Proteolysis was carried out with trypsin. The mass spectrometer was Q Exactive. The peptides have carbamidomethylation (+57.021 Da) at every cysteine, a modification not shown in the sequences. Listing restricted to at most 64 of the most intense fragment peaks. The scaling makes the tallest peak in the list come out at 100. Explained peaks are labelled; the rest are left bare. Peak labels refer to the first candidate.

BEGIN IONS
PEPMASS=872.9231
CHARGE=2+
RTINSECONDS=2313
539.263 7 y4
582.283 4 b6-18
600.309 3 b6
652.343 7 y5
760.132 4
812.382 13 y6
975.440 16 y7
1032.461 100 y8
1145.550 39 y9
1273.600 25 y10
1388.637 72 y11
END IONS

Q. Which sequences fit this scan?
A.
* GSVIDQLGYCINSYR (prob. 99%)

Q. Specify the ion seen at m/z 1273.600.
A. You are looking at y10 at m/z 1273.600, which corresponds to the last 10 residues (QLGYCINSYR), charge 1+.